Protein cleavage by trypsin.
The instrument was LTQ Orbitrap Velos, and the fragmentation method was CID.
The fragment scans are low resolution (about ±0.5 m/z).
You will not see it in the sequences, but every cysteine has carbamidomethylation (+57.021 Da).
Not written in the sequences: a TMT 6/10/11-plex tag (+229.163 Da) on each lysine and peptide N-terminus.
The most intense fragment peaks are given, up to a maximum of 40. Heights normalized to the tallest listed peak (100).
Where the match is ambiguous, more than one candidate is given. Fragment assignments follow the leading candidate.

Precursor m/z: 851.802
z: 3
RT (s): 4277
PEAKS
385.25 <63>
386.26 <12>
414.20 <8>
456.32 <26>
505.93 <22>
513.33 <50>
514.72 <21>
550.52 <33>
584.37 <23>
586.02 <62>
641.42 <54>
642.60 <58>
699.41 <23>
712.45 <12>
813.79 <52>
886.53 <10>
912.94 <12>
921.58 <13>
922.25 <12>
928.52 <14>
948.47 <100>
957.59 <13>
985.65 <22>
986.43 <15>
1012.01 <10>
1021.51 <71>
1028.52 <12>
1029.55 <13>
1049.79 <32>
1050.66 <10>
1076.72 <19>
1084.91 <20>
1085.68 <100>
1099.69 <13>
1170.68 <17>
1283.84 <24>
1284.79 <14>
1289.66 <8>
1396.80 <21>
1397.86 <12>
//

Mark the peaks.
385.25 = y3 +PLR | 456.32 = y4 +A | 513.33 = y5 +G | 584.37 = y6 +A | 641.42 = y7 +G | 712.45 = y8 +A | 928.52 = y10 +DT | 1029.55 = y11 +T | 957.59 = b7 | 1028.52 = b8 +A | 1099.69 = b9 +A | 550.52 = b9++ | 1170.68 = b10 +A | 586.02 = b10++ | 1283.84 = b11 +L | 642.60 = b11++ | 1396.80 = b12 +L | 813.79 = b14++ +QT | 921.58 = b16++ +DT | 985.65 = b18++ +AG | 1021.51 = b19++ +A | 1049.79 = b20++ +G | 1084.91 = b21++ +A | 1012.01 = b19-H2O++ | 386.26 = y3 13C | 1284.79 = b11 13C | 1397.86 = b12 13C

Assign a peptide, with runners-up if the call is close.
AANELQTAAALLQTDTAGAGAPLR, probability 99%

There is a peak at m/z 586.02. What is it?
Ion: b10++. m/z: 586.02. Corresponds to the first 10 residues (AANELQTAAA), charge 2+.

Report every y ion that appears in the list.
y3, y4, y5, y6, y7, y8, y10 and y11.